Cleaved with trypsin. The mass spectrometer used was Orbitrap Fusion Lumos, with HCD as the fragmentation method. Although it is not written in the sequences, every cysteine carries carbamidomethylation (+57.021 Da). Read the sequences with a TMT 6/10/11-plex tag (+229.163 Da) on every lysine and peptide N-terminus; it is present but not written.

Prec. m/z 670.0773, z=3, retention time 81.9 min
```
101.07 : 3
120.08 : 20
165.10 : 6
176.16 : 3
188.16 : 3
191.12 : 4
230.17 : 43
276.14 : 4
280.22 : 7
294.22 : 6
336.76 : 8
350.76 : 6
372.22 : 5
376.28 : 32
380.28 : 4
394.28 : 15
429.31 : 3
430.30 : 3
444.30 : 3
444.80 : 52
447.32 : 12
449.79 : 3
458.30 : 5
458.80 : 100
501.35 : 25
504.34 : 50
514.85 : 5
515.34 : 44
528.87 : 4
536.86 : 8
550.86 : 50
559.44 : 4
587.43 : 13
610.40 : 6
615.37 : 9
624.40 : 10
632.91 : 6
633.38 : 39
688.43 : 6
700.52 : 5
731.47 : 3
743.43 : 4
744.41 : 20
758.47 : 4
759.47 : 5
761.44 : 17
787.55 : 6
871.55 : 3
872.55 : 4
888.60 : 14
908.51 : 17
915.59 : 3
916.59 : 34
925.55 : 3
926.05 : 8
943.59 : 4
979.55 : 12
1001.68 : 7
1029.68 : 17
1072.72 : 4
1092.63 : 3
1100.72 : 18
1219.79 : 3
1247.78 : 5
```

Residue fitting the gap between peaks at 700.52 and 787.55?
The gap comes to 87.03. The residue that fits is serine (S), residue mass 87.03.

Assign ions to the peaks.
y1 376.28
y2 447.32
y3 504.34
y4 633.38
y5 761.44
y6 908.51
y7 979.55
y8 1092.63
b1 587.43
b1++ 294.22
b2 700.52
b2++ 350.76
b3 787.55
b3++ 394.28
b4 916.59
b4++ 458.80
b5 1029.68
b5++ 515.34
b6 1100.72
b6++ 550.86
b7 1247.78
b7++ 624.40
b8++ 688.43
y2-H2O 429.31
y4-H2O 615.37
y5-H2O 743.43
y5-NH3 744.41
y5-H2O++ 372.22
b4-H2O++ 449.79
a1 559.44
a4 888.60
a5 1001.68
a6 1072.72
a7 1219.79
internal FQ 276.14
immonium Q 101.07
immonium F 120.08
cleaved tag 230.17

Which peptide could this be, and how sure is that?
KISEIAFQEGAK
Match probability: 99%
Other contenders: none close

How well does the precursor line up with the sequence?
Calc. m/z 670.0730, error +6.3 ppm.

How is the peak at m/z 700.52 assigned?
m/z 700.52, ion b2, the first 2 residues (KI), charge 1+.

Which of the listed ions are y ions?
y1, y2, y3, y4, y5, y6, y7 and y8.

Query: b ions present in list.
b1, b2, b3, b4, b5, b6, b7 and b8.